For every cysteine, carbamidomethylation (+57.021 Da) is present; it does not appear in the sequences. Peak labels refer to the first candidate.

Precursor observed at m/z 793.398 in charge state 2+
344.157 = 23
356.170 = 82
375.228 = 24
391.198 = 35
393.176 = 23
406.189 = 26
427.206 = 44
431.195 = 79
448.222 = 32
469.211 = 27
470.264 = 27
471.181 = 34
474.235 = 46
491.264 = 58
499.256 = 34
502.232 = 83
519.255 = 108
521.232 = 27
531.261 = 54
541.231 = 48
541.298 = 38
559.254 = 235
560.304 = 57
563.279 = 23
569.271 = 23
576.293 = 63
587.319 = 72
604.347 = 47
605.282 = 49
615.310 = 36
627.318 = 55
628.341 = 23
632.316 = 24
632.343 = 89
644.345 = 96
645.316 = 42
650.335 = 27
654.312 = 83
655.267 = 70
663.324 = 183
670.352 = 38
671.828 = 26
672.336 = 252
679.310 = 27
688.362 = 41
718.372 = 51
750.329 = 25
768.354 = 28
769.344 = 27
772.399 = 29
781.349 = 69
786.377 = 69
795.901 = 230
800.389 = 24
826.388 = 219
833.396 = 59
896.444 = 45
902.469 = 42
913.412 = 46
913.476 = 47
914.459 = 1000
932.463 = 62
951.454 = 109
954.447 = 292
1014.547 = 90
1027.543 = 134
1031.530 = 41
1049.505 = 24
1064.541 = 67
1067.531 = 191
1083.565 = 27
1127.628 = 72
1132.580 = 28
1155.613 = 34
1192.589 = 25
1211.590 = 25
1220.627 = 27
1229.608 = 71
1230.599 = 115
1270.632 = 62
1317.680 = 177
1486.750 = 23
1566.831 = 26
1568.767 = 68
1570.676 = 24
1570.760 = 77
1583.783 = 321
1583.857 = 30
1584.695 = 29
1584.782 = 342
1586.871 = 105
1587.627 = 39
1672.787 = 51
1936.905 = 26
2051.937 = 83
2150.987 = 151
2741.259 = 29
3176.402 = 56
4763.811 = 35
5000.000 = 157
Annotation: y3 375.23, y5 560.30, y6 688.36, y8 914.46, y9 1027.54, y10 1155.61, y11 1270.63, b4 431.20, b5 559.25, b6 672.34, y6-H2O 670.35, y7-NH3 800.39, y8-H2O 896.44, a5 531.26, a6 644.35, LDQI internal 470.26, PEQNAD internal 655.27
Peptide: MALDQIPEQNADLK - almost certain, 99%
Mods: none
Theoretical neutral mass: 1584.7818 Da
Intensity explained: 28%
Bond coverage: 7 of 13
Order not shown by the fragments: M1-L3, P7-E8, N10-A11, D12-K14

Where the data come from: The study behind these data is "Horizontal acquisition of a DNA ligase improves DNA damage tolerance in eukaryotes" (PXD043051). The sample was sourced from Adineta vaga. Sample conditions: material: whole animal soluble protein extract. Digestion of the proteins employed trypsin. The mass spectrometer was timsTOF Pro.